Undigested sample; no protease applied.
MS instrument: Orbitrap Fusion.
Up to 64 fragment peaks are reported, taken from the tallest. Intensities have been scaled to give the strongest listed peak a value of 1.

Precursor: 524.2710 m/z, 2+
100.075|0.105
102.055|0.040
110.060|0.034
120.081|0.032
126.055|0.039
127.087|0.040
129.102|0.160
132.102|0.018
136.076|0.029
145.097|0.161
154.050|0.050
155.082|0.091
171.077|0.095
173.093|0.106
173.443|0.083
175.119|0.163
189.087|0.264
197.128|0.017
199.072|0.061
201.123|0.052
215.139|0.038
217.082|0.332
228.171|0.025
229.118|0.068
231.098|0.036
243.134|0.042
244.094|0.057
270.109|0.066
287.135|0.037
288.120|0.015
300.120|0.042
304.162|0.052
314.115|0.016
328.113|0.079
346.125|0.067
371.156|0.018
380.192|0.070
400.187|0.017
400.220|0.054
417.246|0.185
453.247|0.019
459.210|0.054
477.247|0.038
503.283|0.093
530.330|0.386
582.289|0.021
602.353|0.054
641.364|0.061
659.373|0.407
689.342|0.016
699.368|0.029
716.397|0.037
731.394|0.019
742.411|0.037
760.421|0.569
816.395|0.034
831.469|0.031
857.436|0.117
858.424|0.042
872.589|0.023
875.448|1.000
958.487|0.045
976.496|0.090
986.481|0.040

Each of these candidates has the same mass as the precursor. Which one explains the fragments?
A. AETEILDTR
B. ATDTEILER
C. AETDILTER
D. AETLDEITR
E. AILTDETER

B, which is ATDTEILER.

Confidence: high, 99%
Peak annotations:
  875.448 y7
  760.421 y6
  659.373 y5
  530.330 y4
  217.082 int(TD)
  189.087 int(TD-CO)
  417.246 y3
  175.119 y1
  145.097 a2
  857.436 y7-H2O
  173.093 b2
  155.082 b2-H2O
  976.496 y8
  328.113 int(DTE-H2O)
  346.125 int(DTE)
  270.109 b3-H2O
  199.072 int(TD-H2O)
  641.364 y5-H2O
  400.220 y3-NH3
  459.210 int(DTEI)
  304.162 y2
  958.487 y8-H2O
  858.424 y7-NH3
  243.134 int(EI)
  102.055 immonium E
  215.139 int(EI-CO)
  287.135 y2-NH3
  742.411 y6-H2O
  231.098 int(TE)
  371.156 b4-H2O
  288.120 b3